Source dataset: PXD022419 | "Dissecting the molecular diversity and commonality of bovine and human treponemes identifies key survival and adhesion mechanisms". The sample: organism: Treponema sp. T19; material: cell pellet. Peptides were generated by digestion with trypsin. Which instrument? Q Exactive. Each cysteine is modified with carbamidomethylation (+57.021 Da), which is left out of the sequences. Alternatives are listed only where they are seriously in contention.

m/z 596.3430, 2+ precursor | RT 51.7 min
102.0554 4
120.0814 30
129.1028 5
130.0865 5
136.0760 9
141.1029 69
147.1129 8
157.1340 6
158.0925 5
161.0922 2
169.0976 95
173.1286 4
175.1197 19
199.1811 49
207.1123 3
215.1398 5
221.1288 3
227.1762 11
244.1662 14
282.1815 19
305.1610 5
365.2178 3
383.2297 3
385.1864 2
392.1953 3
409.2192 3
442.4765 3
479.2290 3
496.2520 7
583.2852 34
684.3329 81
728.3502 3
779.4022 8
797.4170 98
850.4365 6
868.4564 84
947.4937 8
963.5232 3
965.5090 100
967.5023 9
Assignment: ILPALTSSSFR
Certainty: 99%
Elemental formula: C54H90N14O16; Calculated monoisotopic mass: 1190.6659 Da; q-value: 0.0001; Neutral mass: 1190.671 Da; Residues whose order the peaks leave open: S9-F10
Fragment annotation:
102.0554 4 n/a
120.0814 30 immonium F
129.1028 5 n/a
130.0865 5 n/a
136.0760 9 n/a
141.1029 69 PA-CO internal
147.1129 8 n/a
157.1340 6 n/a
158.0925 5 y1-NH3
161.0922 2 n/a
169.0976 95 PA internal
173.1286 4 n/a
175.1197 19 y1
199.1811 49 a2
207.1123 3 n/a
215.1398 5 LT internal
221.1288 3 n/a
227.1762 11 b2
244.1662 14 n/a
282.1815 19 LPA internal
305.1610 5 y2-NH3
365.2178 3 n/a
383.2297 3 PALT internal
385.1864 2 n/a
392.1953 3 y3-NH3
409.2192 3 y3
442.4765 3 n/a
479.2290 3 y4-NH3
496.2520 7 y4
583.2852 34 y5
684.3329 81 y6
728.3502 3 n/a
779.4022 8 y7-H2O
797.4170 98 y7
850.4365 6 y8-H2O
868.4564 84 y8
947.4937 8 y9-H2O
963.5232 3 n/a
965.5090 100 y9
967.5023 9 n/a